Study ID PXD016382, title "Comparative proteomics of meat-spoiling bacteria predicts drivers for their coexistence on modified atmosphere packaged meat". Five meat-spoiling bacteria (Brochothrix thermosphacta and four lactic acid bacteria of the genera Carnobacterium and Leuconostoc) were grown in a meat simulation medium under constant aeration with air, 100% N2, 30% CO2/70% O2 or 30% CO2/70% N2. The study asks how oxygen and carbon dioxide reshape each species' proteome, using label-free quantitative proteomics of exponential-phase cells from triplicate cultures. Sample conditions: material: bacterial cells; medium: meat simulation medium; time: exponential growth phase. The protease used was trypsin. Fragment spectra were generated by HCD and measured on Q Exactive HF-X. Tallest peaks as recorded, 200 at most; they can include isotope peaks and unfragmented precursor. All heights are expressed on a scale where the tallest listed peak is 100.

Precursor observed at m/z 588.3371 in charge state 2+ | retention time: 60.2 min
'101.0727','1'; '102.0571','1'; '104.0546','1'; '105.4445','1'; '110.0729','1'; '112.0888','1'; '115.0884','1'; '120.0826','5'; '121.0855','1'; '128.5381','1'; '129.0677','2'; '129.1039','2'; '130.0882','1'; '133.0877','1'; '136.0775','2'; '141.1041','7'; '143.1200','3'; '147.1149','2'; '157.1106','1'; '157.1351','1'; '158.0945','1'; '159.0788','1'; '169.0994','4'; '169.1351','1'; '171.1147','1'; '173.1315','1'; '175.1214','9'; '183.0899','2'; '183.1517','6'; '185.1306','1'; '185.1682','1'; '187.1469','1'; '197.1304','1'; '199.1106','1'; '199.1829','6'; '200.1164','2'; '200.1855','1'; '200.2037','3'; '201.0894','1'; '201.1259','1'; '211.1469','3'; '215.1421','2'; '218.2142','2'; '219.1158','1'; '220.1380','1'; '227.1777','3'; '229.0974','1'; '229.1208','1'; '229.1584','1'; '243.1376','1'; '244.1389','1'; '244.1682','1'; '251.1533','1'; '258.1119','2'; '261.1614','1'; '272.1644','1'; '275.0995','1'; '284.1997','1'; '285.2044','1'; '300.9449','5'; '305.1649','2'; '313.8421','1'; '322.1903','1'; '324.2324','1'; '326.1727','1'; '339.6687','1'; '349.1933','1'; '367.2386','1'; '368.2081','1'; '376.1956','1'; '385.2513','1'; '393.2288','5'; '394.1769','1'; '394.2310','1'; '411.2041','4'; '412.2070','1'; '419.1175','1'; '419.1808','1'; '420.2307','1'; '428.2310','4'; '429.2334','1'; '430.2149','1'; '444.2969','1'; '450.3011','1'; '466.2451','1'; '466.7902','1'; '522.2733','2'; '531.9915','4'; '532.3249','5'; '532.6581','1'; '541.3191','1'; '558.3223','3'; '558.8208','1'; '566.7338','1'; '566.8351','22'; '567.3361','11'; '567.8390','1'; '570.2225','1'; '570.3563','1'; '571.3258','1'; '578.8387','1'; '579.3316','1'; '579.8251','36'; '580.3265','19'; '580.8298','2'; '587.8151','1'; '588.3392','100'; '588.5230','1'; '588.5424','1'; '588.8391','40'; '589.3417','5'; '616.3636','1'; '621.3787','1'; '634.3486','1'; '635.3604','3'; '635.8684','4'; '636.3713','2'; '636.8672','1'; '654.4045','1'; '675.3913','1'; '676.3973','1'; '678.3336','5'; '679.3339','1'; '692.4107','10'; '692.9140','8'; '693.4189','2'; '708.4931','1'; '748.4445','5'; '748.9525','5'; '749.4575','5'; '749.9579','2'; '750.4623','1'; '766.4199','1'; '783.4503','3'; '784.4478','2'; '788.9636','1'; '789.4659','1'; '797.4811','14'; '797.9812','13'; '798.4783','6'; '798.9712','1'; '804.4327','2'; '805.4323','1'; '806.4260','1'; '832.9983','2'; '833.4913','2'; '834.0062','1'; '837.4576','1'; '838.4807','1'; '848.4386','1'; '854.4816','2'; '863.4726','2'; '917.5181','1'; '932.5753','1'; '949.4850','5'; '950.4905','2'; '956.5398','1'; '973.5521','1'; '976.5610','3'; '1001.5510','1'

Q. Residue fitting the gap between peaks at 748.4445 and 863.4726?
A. The step is 115.0281; aspartate (D) has residue mass 115.0269 and matches it.

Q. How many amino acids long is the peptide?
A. It contains 9 residues.

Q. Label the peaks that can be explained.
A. 175.1214 [y1] | 322.1903 [y2] | 393.2288 [y3] | 522.2733 [y4] | 635.3604 [y5] | 748.4445 [y6] | 863.4726 [y7] | 976.5610 [y8] | 200.1164 [b1] | 428.2310 [b3] | 541.3191 [b4] | 654.4045 [b5] | 783.4503 [b6] | 854.4816 [b7] | 1001.5510 [b8] | 157.1106 [y1-H2O] | 158.0945 [y1-NH3] | 305.1649 [y2-NH3] | 411.2041 [b3-NH3] | 766.4199 [b6-NH3] | 837.4576 [b7-NH3] | 973.5521 [a8] | 579.3316 [parent-H2O^2+] | 579.8251 [parent-NH3^2+] | 588.3392 [parent^2+] | 102.0571 [Imm-E] | 112.0888 [Imm-R-NH3] | 120.0826 [Imm-F] | 121.0855 [Imm-F isotope] | 394.2310 [y3 isotope] | 412.2070 [b3-NH3 isotope] | 429.2334 [b3 isotope] | 580.3265 [parent-NH3^2+ isotope] | 580.8298 [parent-NH3^2+ 2nd isotope] | 588.8391 [parent^2+ isotope] | 589.3417 [parent^2+ 2nd isotope] | 784.4478 [b6 isotope]

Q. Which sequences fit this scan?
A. [Carbamyl]-RLDILEAFR [0.85]

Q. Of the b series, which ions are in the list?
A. b1, b3, b4, b5, b6, b7 and b8.